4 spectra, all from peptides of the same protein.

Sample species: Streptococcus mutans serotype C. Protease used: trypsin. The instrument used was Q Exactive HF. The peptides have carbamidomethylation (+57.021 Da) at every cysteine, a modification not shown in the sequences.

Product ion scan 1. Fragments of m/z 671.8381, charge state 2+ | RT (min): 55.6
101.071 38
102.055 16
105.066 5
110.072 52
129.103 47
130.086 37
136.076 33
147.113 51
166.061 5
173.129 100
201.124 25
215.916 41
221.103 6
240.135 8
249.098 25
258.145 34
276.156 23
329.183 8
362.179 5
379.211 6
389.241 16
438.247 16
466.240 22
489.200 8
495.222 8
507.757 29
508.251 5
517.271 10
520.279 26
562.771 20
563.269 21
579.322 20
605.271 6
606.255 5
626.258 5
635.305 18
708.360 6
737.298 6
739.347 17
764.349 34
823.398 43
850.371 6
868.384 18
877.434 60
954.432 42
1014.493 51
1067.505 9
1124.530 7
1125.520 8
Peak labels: 101.071 (Q immonium), 102.055 (E immonium), 110.072 (H immonium), 129.103 (y1-H2O), 130.086 (y1-NH3), 147.113 (y1), 173.129 (a2), 201.124 (b2), 258.145 (y2-H2O), 276.156 (y2), 329.183 (b3), 379.211 (IQH internal), 389.241 (y3), 438.247 (a4), 466.240 (b4), 489.200 (LEDM internal), 495.222 (HLED internal), 507.757 (y8 2+), 508.251 (QHLE internal), 520.279 (y4), 562.771 (y9-H2O 2+), 563.269 (y9-NH3 2+), 579.322 (b5), 635.305 (y5), 708.360 (b6), 764.349 (y6), 823.398 (b7), 877.434 (y7), 954.432 (b8), 1014.493 (y8), 1067.505 (b9), 1124.530 (y9-H2O), 1125.520 (y9-NH3)
Proposed peptide: SIQHLEDMLEK
ID confidence: 0.99

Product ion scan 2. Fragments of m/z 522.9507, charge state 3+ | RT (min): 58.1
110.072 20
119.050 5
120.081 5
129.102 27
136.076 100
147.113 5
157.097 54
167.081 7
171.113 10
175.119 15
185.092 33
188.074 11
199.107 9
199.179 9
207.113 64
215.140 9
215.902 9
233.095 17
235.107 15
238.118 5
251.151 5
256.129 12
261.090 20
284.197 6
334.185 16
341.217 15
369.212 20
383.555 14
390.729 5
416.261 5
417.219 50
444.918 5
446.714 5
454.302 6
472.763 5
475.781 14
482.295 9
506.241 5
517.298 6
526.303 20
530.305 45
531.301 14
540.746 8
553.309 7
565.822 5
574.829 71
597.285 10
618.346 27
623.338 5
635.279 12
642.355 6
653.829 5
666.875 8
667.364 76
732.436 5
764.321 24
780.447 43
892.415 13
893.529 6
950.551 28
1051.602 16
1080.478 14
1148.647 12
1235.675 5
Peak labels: 110.072 (H immonium), 136.076 (Y immonium), 157.097 (PS-CO internal), 167.081 (PS-H2O internal), 171.113 (GL internal), 175.119 (y1), 185.092 (PS internal), 199.107 (PT internal), 207.113 (a2), 235.107 (b2), 238.118 (APS-H2O internal), 251.151 (LH internal), 256.129 (APS internal), 284.197 (GLL internal), 334.185 (y6 2+), 369.212 (PTGL internal), 390.729 (y7 2+), 417.219 (y4), 444.918 (y13 3+), 475.781 (y9 2+), 482.295 (PTGLL internal), 517.298 (y10-H2O 2+), 526.303 (y10 2+), 530.305 (y5), 565.822 (y11-H2O 2+), 574.829 (y11 2+), 618.346 (y12 2+), 666.875 (y13 2+), 667.364 (y6), 780.447 (y7), 893.529 (y8), 950.551 (y9), 1051.602 (y10), 1148.647 (y11), 1235.675 (y12)
Proposed peptide: YAPSPTGLLHIGNAR
ID confidence: 0.99

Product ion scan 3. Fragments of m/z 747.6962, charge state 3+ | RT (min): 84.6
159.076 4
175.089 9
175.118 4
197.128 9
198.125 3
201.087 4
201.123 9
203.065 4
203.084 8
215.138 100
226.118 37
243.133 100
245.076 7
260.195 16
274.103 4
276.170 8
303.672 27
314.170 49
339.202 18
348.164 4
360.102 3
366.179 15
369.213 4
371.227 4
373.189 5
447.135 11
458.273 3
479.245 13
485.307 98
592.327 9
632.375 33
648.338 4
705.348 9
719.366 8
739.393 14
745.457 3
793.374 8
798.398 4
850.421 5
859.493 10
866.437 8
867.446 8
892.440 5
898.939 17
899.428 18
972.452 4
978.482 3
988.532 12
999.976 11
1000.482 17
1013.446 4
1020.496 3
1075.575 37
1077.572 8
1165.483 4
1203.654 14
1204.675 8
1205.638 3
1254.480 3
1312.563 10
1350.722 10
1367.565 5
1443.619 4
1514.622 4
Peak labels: 175.089 (AM-CO internal), 198.125 (PQ-CO internal), 201.087 (EA internal), 203.065 (SD internal), 203.084 (AM internal), 215.138 (a2), 226.118 (PQ internal), 243.133 (b2), 245.076 (DE internal), 260.195 (y2), 276.170 (FK internal), 314.170 (b3), 339.202 (PQI internal), 360.102 (DED internal), 371.227 (y3-NH3), 373.189 (FPQ internal), 447.135 (SDED internal), 485.307 (y4), 632.375 (y5), 745.457 (y6), 859.493 (y7), 898.939 (y15 2+), 988.532 (y8), 999.976 (y17 2+), 1000.482 (y17 2+ isotope), 1075.575 (y9), 1203.654 (y10), 1350.722 (y11)
Proposed peptide: LEAMSDEDFKSENIFPQIK
ID confidence: 0.99

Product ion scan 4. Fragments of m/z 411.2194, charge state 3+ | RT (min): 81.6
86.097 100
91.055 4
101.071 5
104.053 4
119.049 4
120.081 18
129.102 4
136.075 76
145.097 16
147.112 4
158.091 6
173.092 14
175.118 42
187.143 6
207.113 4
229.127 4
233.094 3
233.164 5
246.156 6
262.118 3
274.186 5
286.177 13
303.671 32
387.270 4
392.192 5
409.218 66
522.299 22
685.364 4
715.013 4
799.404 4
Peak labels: 86.097 (L/I immonium), 120.081 (F immonium), 136.075 (Y immonium), 145.097 (a2), 158.091 (y1-NH3), 173.092 (b2), 175.118 (y1), 229.127 (y2-NH3), 246.156 (y2), 262.118 (FN internal), 286.177 (b3), 392.192 (y3-NH3), 409.218 (y3), 522.299 (y4), 685.364 (y5), 799.404 (y6)
Proposed peptide: TALFNYLYAR
ID confidence: 0.99

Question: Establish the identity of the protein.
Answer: Glutamate--tRNA ligase (gltX, Q8DVX9).

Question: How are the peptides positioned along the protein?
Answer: YAPSPTGLLHIGNAR (9-23), TALFNYLYAR (24-33), LEAMSDEDFKSENIFPQIK (413-431), SIQHLEDMLEK (473-483).

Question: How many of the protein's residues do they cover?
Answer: 55 of 485 residues (11%).